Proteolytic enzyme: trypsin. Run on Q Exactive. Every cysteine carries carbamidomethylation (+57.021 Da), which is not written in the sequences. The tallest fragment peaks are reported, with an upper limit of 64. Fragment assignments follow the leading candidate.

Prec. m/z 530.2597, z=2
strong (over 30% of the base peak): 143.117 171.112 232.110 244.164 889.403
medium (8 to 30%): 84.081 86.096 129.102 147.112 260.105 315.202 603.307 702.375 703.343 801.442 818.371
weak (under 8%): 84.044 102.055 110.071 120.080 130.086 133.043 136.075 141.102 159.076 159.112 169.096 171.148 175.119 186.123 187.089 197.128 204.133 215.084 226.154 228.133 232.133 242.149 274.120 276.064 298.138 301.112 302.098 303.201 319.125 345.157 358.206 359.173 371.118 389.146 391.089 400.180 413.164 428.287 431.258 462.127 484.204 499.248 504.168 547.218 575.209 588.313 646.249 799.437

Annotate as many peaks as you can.
84.081 is K-NH3 immonium; 86.096 is L/I immonium; 129.102 is y1-H2O; 130.086 is y1-NH3; 133.043 is C(cam) immonium; 141.102 is internal AP-CO; 143.117 is a2; 147.112 is y1; 169.096 is internal AP; 171.112 is b2; 226.154 is y2-H2O; 242.149 is b3; 244.164 is y2; 274.120 is internal CL; 276.064 is internal DC; 302.098 is internal ADD; 315.202 is y3; 345.157 is internal CLA; 389.146 is internal DCL; 391.089 is internal DDC; 428.287 is y4; 462.127 is internal ADDC; 588.313 is y5; 703.343 is y6; 818.371 is y7; 889.403 is y8

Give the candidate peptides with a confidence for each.
AVADDCLAPK
Posterior probability: 99%
Apparently also in the isolation window: CVVVGDGAVGK (2+), giving 204.133 is y2; 260.105 is b2; 303.201 is y3; 359.173 is b3; 431.258 is y5; 603.307 is y7; 702.375 is y8; 801.442 is y9